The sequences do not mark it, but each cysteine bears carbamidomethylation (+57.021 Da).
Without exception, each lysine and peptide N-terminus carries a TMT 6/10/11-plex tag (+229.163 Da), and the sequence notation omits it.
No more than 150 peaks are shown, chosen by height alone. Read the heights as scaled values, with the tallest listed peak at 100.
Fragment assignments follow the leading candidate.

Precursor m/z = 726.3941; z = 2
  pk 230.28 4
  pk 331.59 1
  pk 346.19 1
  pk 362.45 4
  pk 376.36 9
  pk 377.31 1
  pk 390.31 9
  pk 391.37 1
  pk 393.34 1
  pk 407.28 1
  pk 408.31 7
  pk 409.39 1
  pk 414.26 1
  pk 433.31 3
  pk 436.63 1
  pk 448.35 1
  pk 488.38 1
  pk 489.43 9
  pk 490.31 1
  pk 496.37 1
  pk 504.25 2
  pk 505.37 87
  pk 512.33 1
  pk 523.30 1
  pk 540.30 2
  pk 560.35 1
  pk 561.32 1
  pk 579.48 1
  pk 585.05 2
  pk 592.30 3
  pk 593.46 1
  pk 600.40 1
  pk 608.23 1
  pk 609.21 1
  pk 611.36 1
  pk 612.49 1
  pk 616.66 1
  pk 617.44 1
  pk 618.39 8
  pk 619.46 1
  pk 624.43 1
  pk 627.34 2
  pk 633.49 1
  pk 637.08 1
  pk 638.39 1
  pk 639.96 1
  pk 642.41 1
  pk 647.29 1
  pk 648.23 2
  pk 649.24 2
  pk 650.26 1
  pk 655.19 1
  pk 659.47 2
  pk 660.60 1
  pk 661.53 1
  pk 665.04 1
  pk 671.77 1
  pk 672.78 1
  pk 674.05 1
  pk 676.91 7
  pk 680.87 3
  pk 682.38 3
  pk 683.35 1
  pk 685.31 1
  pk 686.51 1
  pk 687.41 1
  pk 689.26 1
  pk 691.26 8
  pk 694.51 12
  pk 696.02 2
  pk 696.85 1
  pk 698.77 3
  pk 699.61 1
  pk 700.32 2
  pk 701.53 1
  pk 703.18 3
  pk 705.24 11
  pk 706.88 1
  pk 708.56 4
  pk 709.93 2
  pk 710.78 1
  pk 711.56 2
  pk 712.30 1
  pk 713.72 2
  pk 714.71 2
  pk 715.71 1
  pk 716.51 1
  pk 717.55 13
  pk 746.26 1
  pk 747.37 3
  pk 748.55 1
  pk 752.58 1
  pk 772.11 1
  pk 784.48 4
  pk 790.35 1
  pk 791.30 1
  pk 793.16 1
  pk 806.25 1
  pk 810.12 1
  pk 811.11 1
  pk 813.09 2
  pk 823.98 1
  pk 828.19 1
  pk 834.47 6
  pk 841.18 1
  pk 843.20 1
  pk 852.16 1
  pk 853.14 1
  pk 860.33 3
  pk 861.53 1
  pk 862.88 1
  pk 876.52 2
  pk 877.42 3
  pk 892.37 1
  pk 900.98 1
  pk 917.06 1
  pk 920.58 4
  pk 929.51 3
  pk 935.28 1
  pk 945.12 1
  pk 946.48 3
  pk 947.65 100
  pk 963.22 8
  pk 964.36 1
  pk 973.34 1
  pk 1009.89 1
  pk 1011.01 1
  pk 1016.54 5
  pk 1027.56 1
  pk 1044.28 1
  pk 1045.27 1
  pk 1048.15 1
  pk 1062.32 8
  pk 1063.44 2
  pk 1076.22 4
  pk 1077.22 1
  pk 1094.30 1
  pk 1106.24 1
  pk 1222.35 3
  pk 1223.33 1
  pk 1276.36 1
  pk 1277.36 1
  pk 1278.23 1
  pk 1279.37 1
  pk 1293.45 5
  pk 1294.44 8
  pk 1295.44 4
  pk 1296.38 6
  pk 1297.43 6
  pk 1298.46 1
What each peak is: 376.36 (y1 +K) | 489.43 (y2 +I) | 618.39 (y3 +E) | 747.37 (y4 +E) | 947.65 (y6 +SL) | 390.31 (b1 +C) | 505.37 (b2 +N(deam)) | 592.30 (b3 +S) | 705.24 (b4 +L) | 834.47 (b5 +E) | 963.22 (b6 +E) | 929.51 (y6-18) | 946.48 (b6-17) | 362.45 (a1) | 717.55 (precursor-18^2+) | 377.31 (y1 isotope) | 391.37 (b1 isotope) | 490.31 (y2 isotope) | 593.46 (b3 isotope) | 619.46 (y3 isotope) | 748.55 (y4 isotope) | 964.36 (b6 isotope)
Call: CN(deam)SLEEIK
Probability: 99%
PTMs: deamidation on N2; Theoretical neutral mass: 1450.7743 Da; Precursor error: -0.5 ppm; Intensity explained: 56%; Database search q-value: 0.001; Source protein: Spectrin alpha chain, non-erythrocytic 1 (SPTAN1, Q13813); Residues: 2120-2127; Measured neutral mass: 1450.774 Da; Residues the ladder does not order: none

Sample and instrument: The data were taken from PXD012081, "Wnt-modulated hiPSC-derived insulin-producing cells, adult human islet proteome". Sample species: Homo sapiens. Sample details: run type: fraction series; material: hiPSC-derived pancreatic endocrine cells and adult pancreatic islets (mixed in TMT pool); extract: basic pH reversed-phase peptide fraction. Digestion: trypsin. Fragmentation by CID; spectra measured on Orbitrap Fusion. Fragment masses are of low resolution, good to about 0.5 m/z.